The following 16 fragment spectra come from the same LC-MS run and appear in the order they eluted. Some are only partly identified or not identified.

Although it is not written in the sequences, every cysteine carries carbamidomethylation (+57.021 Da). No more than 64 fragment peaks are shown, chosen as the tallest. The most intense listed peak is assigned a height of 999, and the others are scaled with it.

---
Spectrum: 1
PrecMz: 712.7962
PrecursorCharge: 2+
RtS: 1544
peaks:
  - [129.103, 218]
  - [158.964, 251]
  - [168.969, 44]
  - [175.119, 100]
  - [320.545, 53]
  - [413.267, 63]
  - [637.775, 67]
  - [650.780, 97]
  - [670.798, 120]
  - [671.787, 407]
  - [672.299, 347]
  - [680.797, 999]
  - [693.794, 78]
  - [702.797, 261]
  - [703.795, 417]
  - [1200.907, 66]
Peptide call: unidentified

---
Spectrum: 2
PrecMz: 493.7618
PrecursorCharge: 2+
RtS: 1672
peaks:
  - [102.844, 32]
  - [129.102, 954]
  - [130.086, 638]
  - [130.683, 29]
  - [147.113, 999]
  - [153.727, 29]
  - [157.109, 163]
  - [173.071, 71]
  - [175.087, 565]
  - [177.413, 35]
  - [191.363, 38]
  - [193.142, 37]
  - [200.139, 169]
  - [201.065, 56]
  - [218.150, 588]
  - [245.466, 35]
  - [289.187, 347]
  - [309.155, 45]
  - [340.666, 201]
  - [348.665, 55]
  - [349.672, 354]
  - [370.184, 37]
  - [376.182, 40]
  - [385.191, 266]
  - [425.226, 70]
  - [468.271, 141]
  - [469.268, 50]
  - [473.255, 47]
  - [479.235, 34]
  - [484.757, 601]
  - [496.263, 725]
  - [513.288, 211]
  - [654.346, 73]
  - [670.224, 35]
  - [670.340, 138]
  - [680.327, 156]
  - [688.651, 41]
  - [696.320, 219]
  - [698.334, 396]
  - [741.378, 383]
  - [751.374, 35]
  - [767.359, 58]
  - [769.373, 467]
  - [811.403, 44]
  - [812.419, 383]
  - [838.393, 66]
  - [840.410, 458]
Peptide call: unassigned

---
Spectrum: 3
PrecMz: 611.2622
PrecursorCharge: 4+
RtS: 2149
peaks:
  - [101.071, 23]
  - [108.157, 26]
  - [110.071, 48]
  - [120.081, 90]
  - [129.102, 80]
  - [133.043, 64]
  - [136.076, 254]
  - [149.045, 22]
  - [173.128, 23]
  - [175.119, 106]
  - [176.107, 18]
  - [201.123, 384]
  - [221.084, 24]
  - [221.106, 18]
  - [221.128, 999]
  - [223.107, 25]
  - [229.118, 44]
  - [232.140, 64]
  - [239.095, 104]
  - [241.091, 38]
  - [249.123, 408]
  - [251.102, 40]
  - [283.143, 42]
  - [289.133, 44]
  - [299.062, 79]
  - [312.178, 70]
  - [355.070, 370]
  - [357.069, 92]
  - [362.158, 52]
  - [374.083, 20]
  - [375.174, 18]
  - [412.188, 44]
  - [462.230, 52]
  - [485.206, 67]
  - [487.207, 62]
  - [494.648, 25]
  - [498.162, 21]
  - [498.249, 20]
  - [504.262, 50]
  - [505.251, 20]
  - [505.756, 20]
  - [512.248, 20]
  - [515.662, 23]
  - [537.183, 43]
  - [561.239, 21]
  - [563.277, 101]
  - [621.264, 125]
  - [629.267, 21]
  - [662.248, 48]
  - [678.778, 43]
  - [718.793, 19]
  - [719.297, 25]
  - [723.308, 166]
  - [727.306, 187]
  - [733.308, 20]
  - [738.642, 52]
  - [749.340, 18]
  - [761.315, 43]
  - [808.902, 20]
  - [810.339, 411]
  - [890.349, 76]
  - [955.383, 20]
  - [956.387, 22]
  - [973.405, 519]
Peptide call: DIDECKEVPDACFNHNGEHR
Confidence: probable
Precursor mass error: +3.0 ppm
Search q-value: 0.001
Stretches of unproven order: D1-I2, D3-K6, A11-N14, H15-N16, G17-E18
Peak annotations:
- 201.123: a2
- 727.306: y12 2+
- 621.264: y10 2+
- 175.119: y1
- 120.081: F immonium
- 890.349: b7
- 312.178: y2
- 485.206: y12 3+
- 133.043: C(cam) immonium
- 738.642: y18 3+
- 110.071: H immonium
- 229.118: b2
- 678.778: y11 2+
- 761.315: b6
- 719.297: y12-NH3 2+ isotope
- 561.239: y14 3+
- 498.249: y4
- 718.793: y12-NH3 2+
- 375.174: y6 2+
- 749.340: y6

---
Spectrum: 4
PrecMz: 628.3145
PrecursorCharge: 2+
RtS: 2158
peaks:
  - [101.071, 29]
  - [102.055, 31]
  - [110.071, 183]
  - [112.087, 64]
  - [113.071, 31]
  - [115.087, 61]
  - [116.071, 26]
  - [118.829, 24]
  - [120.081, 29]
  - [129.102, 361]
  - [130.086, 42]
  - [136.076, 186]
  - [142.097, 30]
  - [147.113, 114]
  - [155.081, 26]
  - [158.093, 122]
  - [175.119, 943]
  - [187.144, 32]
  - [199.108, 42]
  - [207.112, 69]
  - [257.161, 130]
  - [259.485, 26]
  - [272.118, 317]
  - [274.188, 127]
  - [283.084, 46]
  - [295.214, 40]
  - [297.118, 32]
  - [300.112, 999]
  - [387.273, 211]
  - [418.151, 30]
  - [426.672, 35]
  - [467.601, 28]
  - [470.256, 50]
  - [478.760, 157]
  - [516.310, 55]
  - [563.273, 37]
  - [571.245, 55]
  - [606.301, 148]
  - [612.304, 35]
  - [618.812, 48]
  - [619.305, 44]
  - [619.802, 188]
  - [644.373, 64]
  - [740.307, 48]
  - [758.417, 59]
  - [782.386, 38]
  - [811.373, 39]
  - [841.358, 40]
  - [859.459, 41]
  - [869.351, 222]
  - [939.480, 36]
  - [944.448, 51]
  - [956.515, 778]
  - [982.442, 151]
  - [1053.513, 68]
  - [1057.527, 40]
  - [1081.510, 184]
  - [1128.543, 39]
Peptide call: not identified

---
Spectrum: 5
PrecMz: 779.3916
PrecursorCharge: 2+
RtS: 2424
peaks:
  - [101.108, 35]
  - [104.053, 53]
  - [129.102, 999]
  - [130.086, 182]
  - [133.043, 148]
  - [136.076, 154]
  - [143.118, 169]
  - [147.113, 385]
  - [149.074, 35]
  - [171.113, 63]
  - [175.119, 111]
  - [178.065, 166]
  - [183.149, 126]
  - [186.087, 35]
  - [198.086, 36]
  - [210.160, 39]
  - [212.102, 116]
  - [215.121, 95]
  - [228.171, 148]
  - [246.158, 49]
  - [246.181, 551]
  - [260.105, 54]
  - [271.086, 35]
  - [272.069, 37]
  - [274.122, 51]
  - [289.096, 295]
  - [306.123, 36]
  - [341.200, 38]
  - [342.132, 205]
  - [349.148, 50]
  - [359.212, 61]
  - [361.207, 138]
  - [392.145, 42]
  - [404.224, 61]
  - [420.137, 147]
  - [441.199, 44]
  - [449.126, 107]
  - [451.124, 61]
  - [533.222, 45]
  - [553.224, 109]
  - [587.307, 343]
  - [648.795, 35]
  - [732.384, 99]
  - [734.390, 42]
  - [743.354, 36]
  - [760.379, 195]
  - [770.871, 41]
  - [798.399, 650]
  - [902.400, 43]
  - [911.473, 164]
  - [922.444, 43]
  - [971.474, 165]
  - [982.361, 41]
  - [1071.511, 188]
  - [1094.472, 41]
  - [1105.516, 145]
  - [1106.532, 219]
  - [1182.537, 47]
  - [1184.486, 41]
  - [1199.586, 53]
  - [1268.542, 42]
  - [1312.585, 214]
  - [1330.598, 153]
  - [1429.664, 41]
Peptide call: no peptide assigned

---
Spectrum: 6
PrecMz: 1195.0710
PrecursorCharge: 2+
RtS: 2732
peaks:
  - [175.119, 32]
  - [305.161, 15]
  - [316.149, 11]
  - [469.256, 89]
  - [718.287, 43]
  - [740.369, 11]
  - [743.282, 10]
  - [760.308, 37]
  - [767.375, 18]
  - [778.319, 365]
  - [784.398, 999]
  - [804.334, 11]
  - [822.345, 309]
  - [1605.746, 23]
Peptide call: unassigned

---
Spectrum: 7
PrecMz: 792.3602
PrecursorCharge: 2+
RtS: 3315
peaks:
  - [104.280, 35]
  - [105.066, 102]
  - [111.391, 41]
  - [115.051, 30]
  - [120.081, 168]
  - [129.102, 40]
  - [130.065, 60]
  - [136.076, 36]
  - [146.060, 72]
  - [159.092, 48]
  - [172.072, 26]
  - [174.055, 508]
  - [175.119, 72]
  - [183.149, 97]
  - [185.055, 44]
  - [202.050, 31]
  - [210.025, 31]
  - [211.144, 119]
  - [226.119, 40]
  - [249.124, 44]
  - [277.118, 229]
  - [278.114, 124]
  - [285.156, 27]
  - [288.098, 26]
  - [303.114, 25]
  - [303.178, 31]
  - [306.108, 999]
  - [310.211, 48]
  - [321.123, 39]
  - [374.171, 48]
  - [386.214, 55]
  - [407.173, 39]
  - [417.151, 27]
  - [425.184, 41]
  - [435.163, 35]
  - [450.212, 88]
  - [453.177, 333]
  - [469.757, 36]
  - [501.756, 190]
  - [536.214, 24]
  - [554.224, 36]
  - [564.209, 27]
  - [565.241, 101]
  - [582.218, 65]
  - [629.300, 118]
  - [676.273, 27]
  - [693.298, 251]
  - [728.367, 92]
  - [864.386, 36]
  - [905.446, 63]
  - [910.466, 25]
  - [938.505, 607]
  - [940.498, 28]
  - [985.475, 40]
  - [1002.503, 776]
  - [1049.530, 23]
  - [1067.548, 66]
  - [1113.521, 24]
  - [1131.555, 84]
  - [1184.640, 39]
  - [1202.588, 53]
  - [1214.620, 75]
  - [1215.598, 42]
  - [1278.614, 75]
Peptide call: no peptide assigned

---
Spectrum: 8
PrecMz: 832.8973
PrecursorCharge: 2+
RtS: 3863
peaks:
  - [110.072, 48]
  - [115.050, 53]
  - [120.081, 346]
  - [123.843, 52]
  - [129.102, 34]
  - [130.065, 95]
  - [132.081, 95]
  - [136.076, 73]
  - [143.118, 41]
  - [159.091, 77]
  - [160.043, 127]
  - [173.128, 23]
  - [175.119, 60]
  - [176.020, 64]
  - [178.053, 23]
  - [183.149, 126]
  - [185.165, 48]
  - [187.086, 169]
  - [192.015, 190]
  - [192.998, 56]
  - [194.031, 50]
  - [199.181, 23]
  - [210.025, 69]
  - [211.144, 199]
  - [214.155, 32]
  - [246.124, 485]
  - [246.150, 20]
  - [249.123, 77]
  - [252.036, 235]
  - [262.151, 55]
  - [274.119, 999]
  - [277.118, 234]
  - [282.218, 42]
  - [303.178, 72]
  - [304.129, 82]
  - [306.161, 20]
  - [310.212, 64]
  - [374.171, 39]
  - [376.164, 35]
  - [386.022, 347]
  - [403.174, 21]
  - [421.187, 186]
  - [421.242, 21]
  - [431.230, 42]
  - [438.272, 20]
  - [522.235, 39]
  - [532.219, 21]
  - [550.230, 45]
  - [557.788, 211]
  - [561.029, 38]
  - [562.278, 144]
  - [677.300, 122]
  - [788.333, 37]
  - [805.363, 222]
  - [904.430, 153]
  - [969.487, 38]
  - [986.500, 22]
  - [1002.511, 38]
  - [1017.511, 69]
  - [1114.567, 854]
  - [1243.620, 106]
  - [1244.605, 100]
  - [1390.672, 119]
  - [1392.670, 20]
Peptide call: not identified

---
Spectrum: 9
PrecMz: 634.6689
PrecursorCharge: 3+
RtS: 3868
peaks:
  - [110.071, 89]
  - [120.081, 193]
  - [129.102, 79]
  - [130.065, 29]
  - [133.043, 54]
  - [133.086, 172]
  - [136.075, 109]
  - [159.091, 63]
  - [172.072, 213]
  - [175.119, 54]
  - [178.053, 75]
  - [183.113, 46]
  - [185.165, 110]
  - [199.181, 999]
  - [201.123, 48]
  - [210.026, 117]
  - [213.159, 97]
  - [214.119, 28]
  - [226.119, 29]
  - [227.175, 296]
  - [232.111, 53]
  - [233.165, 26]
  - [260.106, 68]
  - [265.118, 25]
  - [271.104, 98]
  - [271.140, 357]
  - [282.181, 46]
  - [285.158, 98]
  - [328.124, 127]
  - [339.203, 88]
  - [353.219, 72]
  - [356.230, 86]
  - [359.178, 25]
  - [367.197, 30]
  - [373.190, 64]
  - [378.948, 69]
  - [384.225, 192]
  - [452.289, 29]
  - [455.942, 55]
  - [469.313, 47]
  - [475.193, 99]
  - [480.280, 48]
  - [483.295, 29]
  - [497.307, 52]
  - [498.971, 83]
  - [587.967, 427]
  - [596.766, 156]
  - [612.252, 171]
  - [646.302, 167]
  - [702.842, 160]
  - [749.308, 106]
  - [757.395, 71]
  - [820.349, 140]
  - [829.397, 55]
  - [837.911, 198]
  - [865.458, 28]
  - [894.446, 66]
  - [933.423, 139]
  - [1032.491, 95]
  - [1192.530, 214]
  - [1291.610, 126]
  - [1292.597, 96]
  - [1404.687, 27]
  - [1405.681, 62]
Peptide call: unidentified

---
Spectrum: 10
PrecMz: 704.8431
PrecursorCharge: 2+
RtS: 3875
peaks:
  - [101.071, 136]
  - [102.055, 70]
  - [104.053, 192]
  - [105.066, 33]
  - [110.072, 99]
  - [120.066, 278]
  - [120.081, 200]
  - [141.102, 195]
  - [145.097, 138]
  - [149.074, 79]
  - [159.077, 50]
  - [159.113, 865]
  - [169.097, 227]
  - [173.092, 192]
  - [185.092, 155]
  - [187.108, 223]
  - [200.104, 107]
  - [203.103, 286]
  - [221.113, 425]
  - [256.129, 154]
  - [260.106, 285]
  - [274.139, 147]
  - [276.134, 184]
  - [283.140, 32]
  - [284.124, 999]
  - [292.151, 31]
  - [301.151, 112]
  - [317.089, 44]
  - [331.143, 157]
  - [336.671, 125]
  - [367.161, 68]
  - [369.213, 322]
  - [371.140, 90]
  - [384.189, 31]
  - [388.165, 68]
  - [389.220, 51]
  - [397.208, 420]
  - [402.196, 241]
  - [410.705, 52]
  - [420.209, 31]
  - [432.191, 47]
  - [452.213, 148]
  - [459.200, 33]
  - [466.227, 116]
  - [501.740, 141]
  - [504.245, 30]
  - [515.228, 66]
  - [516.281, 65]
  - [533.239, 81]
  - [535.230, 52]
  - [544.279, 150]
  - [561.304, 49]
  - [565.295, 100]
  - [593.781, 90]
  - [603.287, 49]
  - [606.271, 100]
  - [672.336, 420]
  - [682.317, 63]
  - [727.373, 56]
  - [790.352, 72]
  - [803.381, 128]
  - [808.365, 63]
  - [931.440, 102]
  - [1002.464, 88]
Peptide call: unassigned

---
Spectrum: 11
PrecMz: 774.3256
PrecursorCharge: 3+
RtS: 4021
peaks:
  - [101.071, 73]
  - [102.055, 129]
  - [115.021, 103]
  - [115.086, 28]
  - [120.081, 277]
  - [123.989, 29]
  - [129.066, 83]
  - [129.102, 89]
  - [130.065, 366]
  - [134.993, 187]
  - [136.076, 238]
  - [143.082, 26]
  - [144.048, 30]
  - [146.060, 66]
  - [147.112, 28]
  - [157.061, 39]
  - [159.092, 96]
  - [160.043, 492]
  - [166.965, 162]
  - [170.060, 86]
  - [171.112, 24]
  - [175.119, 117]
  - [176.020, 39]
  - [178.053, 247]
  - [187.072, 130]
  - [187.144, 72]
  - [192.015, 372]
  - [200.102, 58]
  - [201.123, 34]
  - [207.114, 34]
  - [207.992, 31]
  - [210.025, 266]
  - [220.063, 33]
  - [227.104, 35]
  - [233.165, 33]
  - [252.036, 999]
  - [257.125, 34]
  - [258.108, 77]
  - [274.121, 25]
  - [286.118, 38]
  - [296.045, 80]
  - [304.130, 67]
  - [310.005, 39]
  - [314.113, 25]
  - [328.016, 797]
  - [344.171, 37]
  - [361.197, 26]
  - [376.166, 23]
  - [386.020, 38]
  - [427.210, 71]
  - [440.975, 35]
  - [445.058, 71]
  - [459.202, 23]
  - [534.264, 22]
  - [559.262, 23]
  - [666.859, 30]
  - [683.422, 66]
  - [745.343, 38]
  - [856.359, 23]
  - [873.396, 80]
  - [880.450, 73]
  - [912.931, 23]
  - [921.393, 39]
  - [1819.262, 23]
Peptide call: unknown

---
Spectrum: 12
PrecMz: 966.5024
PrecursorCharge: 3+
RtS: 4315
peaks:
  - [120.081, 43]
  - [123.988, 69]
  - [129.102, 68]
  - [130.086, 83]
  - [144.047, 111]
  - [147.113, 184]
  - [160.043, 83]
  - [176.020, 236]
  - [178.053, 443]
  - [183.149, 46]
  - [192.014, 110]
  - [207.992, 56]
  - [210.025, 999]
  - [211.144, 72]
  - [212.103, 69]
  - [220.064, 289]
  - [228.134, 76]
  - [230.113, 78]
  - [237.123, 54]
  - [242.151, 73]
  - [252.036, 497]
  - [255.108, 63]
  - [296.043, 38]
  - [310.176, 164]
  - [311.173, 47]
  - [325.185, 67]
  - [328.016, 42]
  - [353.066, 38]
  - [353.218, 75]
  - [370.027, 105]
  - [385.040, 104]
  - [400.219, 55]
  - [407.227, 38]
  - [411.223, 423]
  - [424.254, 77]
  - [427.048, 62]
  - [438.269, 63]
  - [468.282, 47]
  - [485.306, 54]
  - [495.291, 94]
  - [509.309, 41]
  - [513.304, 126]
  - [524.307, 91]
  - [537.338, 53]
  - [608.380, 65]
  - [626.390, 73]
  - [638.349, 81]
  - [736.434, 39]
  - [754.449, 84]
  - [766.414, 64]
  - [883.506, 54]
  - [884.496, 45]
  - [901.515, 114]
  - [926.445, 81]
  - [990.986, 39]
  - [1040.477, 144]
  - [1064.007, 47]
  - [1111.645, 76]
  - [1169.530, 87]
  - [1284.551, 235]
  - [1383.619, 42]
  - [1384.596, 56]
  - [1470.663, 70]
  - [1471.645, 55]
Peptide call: no peptide assigned

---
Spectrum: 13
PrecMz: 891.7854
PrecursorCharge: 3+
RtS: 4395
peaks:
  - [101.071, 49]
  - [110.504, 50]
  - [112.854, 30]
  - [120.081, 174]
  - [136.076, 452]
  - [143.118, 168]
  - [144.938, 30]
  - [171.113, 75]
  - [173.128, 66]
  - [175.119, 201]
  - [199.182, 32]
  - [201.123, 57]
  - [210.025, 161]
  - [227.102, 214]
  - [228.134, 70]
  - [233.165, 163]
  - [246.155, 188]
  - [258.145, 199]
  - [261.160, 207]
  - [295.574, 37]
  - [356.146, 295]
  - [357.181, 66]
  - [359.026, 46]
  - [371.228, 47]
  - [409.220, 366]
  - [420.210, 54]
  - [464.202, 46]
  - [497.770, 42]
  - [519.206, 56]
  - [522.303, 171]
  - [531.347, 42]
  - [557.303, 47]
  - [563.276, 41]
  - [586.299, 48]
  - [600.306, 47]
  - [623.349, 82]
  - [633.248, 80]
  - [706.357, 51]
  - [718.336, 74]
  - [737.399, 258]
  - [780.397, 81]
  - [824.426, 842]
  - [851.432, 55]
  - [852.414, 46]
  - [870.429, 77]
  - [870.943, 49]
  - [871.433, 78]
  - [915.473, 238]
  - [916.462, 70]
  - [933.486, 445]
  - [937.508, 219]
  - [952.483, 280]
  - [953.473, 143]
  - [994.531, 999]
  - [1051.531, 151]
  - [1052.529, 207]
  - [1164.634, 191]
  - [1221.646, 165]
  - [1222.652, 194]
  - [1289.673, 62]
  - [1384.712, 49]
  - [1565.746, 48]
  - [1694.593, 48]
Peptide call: no reliable match
Part of the spectrum fits: SLGLFGMQVPEEYGGLGLSNTLYAR [z=3] - y1 175.119, b2 201.123, y2 246.155, b3 258.145, b4 371.228, y3 409.220, y4 522.303, y5 623.349, b7 706.357, y6 737.399, y7 824.426, b9 933.486, y8 937.508, y9 994.531, y11 1164.634

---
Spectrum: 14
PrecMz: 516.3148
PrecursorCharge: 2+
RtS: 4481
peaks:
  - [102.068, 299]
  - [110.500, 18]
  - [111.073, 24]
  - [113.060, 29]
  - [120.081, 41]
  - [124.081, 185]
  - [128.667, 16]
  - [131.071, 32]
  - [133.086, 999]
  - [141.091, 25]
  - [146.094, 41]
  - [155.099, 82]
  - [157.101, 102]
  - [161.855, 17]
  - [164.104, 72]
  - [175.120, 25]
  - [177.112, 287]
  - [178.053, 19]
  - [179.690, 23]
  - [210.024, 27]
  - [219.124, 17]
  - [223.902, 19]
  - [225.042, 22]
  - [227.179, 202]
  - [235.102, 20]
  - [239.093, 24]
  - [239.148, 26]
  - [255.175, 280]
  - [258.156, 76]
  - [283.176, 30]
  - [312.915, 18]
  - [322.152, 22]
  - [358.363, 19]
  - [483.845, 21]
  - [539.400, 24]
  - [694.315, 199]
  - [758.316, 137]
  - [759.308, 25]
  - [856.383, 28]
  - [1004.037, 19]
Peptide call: unassigned

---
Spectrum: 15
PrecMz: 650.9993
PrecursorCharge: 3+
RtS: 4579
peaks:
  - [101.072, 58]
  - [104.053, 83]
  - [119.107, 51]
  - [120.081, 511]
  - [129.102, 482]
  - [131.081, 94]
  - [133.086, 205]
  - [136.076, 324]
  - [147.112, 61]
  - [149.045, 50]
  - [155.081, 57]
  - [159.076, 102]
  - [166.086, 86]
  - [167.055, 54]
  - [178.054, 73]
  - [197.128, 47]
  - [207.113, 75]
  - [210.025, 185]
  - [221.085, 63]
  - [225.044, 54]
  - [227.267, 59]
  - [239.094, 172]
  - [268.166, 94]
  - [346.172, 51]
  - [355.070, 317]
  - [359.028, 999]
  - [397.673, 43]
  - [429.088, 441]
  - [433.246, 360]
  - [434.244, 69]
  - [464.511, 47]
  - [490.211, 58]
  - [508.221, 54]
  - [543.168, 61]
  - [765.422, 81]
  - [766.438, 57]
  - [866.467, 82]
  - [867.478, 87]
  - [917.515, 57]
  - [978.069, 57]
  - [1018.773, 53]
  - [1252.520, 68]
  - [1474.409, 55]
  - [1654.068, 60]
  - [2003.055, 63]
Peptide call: not identified

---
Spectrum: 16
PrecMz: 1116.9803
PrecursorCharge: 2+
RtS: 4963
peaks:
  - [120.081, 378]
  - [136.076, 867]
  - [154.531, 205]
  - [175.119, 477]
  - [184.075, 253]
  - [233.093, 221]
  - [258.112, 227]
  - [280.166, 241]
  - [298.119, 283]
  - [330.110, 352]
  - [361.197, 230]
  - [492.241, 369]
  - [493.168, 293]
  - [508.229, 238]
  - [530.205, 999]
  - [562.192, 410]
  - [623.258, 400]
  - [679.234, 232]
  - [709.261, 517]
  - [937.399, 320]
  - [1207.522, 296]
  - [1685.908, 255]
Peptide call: not identified

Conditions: Derived from Felis catus. Sample conditions: strain: domestic short hair; material: kidney; health: AA amyloidosis with renal failure; setting: animal shelter. Proteins were proteolysed with trypsin. Data were collected with HCD fragmentation on Q Exactive.